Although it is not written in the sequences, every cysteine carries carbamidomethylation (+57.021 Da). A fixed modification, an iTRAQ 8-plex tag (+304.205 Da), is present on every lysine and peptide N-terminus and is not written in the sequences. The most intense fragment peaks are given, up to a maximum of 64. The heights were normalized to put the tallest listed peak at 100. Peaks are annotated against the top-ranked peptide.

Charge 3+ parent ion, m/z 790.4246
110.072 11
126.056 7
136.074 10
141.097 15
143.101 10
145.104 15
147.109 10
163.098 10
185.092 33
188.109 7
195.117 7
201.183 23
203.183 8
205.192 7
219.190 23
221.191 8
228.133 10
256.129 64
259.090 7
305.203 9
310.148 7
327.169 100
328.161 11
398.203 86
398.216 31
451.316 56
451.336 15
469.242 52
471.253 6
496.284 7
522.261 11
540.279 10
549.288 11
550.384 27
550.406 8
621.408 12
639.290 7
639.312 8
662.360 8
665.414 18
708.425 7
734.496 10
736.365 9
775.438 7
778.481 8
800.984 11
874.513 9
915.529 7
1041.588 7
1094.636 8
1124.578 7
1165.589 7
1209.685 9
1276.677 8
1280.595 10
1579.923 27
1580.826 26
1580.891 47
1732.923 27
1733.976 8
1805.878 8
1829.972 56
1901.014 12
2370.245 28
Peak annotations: 451.32 y1; 1041.59 y6; 549.29 b2; 662.36 b3; 775.44 b4; 874.51 b5; 110.07 Imm-H
Sequence: EDIIVNSHDDSFQIK as its M+1 isotope
Conf.: unlikely, 35%
Alternative assignments: EDIIVN(+0.98)SHDDSFQIK (unlikely, 15%)
Either deamidation, or the instrument picked a heavier isotope.

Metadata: Organism: Arachis hypogaea. Conditions of this sample: run type: fraction series; material: shell; extract: high-pH reversed-phase peptide fraction; itraq channels: mixed treatment conditions. Digestion protease: trypsin. The spectra were recorded on TripleTOF 5600.